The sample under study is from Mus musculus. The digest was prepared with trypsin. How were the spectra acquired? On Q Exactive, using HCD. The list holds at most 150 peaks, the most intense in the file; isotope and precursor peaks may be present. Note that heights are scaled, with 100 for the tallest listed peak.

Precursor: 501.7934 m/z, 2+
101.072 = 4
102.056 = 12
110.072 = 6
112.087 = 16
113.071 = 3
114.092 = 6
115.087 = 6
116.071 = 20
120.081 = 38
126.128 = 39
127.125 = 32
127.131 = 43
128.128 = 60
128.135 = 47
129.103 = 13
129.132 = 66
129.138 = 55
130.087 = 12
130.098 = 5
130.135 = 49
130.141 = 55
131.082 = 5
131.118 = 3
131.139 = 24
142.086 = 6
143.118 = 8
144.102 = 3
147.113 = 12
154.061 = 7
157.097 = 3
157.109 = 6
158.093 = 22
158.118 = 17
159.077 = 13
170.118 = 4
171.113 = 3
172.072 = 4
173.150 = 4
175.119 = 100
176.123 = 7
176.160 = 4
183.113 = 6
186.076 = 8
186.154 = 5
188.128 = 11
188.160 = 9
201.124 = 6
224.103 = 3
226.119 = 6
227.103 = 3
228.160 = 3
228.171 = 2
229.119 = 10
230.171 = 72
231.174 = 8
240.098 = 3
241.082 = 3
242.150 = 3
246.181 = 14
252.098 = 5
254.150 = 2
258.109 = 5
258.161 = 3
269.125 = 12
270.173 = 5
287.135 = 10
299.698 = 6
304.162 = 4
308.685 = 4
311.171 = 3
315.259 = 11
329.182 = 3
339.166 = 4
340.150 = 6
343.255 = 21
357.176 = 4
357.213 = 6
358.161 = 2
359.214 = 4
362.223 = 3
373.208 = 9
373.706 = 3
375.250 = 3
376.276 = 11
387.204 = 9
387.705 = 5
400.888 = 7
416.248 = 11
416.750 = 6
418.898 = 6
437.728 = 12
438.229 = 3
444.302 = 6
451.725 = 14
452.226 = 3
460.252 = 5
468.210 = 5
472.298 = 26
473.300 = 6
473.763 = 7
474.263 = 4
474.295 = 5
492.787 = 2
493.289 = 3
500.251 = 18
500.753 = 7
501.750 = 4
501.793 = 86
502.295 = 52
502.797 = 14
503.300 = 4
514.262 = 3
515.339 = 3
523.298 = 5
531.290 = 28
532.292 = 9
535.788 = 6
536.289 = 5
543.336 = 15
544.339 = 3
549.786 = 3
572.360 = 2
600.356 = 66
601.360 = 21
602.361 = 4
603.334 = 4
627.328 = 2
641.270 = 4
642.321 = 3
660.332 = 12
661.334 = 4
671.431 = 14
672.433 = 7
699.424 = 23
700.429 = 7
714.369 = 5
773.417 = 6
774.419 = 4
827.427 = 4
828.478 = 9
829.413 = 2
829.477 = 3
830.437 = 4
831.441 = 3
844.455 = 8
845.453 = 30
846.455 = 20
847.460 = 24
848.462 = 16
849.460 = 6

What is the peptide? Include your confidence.
(+229.16)-LEAGVER
Reliability: 99%
Lower-ranked matches: none in contention

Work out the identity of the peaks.
102.056 is imm. E | 112.087 is imm. R-NH3 | 126.128 is reporter | 127.125 is reporter | 127.131 is reporter | 128.128 is reporter | 128.135 is reporter | 129.132 is reporter | 129.138 is reporter | 130.135 is reporter | 130.141 is reporter | 131.139 is reporter | 157.109 is y(1)-H2O | 158.093 is y(1)-NH3 | 175.119 is y(1) | 176.123 is y(1) M+1 | 230.171 is intact tag | 231.174 is intact tag M+1 | 240.098 is int(EAG-H2O) | 258.109 is int(EAG) | 287.135 is y(2)-NH3 | 304.162 is y(2) | 315.259 is a(1) | 343.255 is b(1) | 357.176 is int(EAGV) | 444.302 is a(2) | 460.252 is y(4) | 472.298 is b(2) | 473.300 is b(2) M+1 | 492.787 is precursor-H2O(2+) | 501.793 is precursor(2+) | 502.295 is precursor(2+) M+1 | 502.797 is precursor(2+) M+2 | 503.300 is precursor(2+) M+3 | 514.262 is y(5)-NH3 | 515.339 is a(3) | 531.290 is y(5) | 532.292 is y(5) M+1 | 543.336 is b(3) | 544.339 is b(3) M+1 | 572.360 is a(4) | 600.356 is b(4) | 601.360 is b(4) M+1 | 602.361 is b(4) M+2 | 642.321 is y(6)-H2O | 660.332 is y(6) | 661.334 is y(6) M+1 | 671.431 is a(5) | 672.433 is a(5) M+1 | 699.424 is b(5) | 700.429 is b(5) M+1

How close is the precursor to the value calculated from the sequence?
theoretical_mz=501.7927; error=+1.4 ppm.

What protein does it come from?
KH domain-containing protein 3 (Khdc3, Q9CWU5), residues 119 to 125 (not unique: other genes encoding it, 2).

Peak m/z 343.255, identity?
m/z 343.255: b(1), the first residue (L), charge 1+.